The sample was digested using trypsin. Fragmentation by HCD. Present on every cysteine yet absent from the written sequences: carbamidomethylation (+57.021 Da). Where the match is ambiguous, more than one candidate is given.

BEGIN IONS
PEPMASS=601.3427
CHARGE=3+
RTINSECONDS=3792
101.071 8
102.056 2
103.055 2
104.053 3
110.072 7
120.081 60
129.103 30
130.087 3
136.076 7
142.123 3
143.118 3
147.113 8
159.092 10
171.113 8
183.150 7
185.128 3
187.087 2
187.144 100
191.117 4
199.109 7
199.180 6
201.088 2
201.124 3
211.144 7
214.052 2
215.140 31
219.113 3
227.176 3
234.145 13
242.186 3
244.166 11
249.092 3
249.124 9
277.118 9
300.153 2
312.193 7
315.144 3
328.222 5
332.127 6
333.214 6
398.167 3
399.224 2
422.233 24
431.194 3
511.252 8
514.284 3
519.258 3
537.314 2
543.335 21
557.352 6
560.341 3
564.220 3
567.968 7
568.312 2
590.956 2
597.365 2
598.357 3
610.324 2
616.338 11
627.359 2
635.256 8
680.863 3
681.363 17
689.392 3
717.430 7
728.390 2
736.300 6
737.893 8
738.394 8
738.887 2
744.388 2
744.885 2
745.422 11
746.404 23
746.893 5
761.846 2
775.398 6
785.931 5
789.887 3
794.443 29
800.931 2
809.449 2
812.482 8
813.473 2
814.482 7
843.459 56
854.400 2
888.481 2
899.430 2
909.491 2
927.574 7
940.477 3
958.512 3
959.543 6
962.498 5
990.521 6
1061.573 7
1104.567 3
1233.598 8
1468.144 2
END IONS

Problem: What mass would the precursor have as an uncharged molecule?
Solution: By the relation M = (m/z − 1.00728) × 3, M is 1801.006 Da.

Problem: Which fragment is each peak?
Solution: a2 = 187.144, imm(F) = 120.081, y8 = 843.459, b2 = 215.140, y1-18 = 129.103, y14(2+) = 794.443, y8(2+) = 422.233, y7 = 746.404, y12(2+) = 681.363, y2 = 234.145, y11 = 1233.598, y13(2+)+i = 738.394, int. PGENI = 511.252, b7 = 812.482, y1 = 147.113, y13(2+) = 737.893, y3 = 333.214, int. IL-28 = 199.180, b8 = 959.543, y9 = 990.521, y14-17(2+) = 785.931, b3 = 328.222, y10 = 1104.567, int. PGEN = 398.167, y5 = 560.341, y6 = 689.392, int. KENF = 519.258, int. LK = 242.186, int. FPGE = 431.194, y1-17 = 130.087, int. IL = 227.176, imm(E) = 102.056, int. PGENIV = 610.324, y7-18 = 728.390

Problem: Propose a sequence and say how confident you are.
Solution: TILLKENFPGENIVSK
Probability: 99%
Competing matches: none found